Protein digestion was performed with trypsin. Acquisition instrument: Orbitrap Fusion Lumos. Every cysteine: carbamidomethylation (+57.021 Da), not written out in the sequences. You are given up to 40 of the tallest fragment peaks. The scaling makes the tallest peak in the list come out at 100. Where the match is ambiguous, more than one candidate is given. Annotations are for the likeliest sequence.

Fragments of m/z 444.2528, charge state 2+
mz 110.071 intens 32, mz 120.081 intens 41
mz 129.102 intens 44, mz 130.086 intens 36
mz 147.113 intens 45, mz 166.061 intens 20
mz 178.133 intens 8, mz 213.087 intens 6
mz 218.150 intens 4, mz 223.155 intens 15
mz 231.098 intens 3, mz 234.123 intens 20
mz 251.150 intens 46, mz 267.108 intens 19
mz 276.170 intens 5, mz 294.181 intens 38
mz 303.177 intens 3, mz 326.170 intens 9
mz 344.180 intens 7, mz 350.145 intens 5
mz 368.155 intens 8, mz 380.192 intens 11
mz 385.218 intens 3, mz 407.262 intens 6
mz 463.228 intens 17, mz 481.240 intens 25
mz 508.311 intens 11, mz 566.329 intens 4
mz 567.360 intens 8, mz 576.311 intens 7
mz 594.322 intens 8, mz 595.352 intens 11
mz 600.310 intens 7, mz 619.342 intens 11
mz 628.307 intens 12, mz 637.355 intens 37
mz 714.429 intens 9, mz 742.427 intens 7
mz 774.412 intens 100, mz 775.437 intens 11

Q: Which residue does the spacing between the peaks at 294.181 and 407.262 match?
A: The interval measures 113.081 and matches leucine or isoleucine (L/I), residue mass 113.084.

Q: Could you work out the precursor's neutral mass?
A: Using (m/z − 1.00728) × 2, the mass is 886.491 Da.

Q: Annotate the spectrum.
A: y1 at 147.113, y2 at 294.181, y3 at 407.262, y4 at 508.311, y5 at 637.355, y6 at 774.412, b2 at 251.150, b3 at 380.192, b4 at 481.240, b5 at 594.322, y1-H2O at 129.102, y1-NH3 at 130.086, y2-H2O at 276.170, y5-H2O at 619.342, b4-H2O at 463.228, b5-H2O at 576.311, a2 at 223.155, a5 at 566.329, internal-ET-H2O at 213.087, internal-ET at 231.098, internal-HE at 267.108, internal-ETL-H2O at 326.170, internal-ETL at 344.180, internal-HET-H2O at 350.145, internal-HET at 368.155, imm. H at 110.071, imm. F at 120.081

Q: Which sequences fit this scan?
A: LHETLFK, high, 99%

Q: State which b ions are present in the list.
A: b2, b3, b4 and b5.

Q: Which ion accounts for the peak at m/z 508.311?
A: m/z: 508.311 | Ion: y4 | Description: the last 4 residues (TLFK), charge 1+

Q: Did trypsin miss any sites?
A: None.

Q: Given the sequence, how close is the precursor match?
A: Computed m/z 444.2529, giving -0.2 ppm error.